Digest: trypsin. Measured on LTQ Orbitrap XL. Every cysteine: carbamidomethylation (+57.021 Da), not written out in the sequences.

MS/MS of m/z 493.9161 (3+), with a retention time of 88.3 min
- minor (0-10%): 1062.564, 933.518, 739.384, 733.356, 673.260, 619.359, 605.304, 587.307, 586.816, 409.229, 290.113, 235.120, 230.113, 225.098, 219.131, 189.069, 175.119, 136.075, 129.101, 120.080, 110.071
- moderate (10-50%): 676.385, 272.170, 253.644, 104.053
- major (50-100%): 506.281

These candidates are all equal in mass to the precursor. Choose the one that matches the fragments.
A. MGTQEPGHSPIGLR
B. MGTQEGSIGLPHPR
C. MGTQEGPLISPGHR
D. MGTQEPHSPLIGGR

B
The counts of b and y ions that match are 5 for A, 11 for B, 5 for C and 5 for D.

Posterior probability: 99%
Matched peaks: y1 (175.119); y2 (272.170); y3 (409.229); y4 (506.281); y4 2+ (253.644); y5 (619.359); y6 (676.385); y9 (933.518); y10 (1062.564); b2 (189.069); b3 (290.113); y11-NH3 2+ (587.307); b7-H2O (673.260); internal-TQ (230.113); internal-PH (235.120); imm M (104.053); imm H (110.071)